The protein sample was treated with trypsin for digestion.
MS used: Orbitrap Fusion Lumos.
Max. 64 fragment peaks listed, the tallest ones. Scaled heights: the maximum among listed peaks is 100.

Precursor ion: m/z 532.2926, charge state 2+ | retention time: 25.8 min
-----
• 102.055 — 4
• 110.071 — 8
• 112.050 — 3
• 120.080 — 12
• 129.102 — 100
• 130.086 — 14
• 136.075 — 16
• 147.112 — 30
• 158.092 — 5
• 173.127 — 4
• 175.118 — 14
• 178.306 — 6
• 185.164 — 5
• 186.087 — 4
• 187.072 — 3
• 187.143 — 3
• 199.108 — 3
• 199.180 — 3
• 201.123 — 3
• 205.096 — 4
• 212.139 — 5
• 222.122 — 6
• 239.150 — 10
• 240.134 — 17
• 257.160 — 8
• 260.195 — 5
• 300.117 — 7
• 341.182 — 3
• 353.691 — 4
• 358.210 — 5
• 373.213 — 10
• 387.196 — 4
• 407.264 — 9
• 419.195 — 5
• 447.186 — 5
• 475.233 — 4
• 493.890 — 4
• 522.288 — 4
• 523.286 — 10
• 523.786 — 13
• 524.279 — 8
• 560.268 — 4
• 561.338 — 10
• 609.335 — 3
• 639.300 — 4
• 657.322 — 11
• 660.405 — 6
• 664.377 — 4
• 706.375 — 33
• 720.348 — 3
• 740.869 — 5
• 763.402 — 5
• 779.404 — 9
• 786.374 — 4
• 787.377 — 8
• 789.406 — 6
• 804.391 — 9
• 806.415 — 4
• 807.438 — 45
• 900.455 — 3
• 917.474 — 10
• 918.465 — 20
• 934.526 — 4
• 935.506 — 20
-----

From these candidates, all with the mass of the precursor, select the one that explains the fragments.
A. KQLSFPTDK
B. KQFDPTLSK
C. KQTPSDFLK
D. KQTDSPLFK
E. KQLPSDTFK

Best fit: C
The matched b and y ions number 4 for A, 4 for B, 13 for C, 10 for D and 4 for E.

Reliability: high, 99%
What each peak is:
120.080 Imm-F
129.102 y1-H2O
130.086 y1-NH3
147.112 y1
199.108 internal TP
239.150 b2-H2O
240.134 b2-NH3
257.160 b2
260.195 y2
300.117 internal PSD
341.182 b3-NH3
353.691 y6++
358.210 b3
407.264 y3
447.186 internal PSDF
522.288 y4
523.286 prec-H2O++
523.786 prec-NH3++
524.279 b5-H2O
560.268 internal PSDFL
609.335 y5
639.300 b6-H2O
657.322 b6
706.375 y6
786.374 b7-H2O
787.377 b7-NH3
789.406 y7-H2O
804.391 b7
807.438 y7
900.455 b8-NH3
917.474 b8
918.465 y8-NH3